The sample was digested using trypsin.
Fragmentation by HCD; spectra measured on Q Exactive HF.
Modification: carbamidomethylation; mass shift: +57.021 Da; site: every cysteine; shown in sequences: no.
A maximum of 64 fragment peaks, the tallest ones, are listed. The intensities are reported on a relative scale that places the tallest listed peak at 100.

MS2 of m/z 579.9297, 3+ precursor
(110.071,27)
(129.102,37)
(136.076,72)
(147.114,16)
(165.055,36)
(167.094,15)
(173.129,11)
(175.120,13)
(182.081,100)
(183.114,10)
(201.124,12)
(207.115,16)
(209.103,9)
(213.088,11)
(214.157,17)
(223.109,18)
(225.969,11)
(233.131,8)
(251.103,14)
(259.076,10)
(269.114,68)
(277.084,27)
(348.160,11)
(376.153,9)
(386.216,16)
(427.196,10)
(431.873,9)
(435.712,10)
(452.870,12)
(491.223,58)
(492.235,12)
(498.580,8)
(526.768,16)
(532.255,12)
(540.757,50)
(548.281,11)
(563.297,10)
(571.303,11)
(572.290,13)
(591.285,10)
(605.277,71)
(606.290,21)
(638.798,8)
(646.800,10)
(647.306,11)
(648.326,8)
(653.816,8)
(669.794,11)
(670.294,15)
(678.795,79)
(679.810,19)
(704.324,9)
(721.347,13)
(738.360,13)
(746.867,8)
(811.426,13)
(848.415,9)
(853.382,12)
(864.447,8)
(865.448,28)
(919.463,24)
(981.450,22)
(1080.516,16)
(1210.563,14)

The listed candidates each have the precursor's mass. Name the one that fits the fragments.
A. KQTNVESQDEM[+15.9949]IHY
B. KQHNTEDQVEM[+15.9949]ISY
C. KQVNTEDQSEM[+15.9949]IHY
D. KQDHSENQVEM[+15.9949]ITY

Answer: B
How many b and y ions match? 1 for A, 11 for B, 1 for C and 1 for D.

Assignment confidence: almost certain
Peak annotations: 110.071 immonium H, 136.076 immonium Y, 173.129 int(IS-CO), 182.081 y1+, 183.114 int(IS-H2O), 201.124 int(IS), 251.103 y2-H2O+, 259.076 int(EM[+15.9949]-H2O), 269.114 y2+, 277.084 int(EM[+15.9949]), 348.160 int(M[+15.9949]IS), 376.153 int(VEM[+15.9949]), 427.196 b7++, 491.223 b8++, 540.757 b9++, 605.277 b10++, 669.794 b11-H2O++, 670.294 b11-NH3++, 678.795 b11++, 738.360 b6+, 853.382 b7+, 981.450 b8+, 1080.516 b9+